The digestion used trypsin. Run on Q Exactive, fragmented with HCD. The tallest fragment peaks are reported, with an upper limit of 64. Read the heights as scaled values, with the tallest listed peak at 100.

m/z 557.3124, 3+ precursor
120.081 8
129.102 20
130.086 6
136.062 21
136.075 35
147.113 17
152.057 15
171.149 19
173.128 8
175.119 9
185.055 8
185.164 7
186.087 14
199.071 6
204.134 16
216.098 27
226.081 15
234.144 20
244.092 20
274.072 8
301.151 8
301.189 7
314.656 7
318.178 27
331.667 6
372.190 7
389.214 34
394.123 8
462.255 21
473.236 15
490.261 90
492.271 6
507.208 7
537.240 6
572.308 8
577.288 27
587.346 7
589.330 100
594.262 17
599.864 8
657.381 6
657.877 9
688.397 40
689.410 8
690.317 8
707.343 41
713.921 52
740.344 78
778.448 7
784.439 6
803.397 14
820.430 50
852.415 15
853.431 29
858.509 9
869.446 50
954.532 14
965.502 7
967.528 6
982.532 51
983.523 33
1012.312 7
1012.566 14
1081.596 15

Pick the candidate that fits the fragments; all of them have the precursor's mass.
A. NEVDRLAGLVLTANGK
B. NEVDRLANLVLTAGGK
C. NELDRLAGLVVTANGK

(C)

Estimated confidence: very strong, 99%
Ions assigned:
- 147.113: y1
- 204.134: y2
- 318.178: y3
- 389.214: y4
- 490.261: y5
- 589.330: y6
- 688.397: y7
- 858.509: y9
- 599.864: y12 2+
- 657.381: y13 2+
- 713.921: y14 2+
- 778.448: y15 2+
- 244.092: b2
- 314.656: b5 2+
- 869.446: b8
- 982.532: b9
- 1081.596: b10
- 129.102: y1-H2O
- 130.086: y1-NH3
- 301.151: y3-NH3
- 372.190: y4-NH3
- 473.236: y5-NH3
- 572.308: y6-NH3
- 226.081: b2-H2O
- 852.415: b8-NH3
- 965.502: b9-NH3
- 216.098: a2
- 954.532: a9
- 186.087: int. AN
- 657.877: y13 2+ isotope
Further peaks fit a co-eluting peptide: DNGLHGLIIYDDLSK (3+), giving y2 234.144, y4 462.255, b5 537.240, b6 594.262, b7 707.343, y6 740.344, b8 820.430, y7 853.431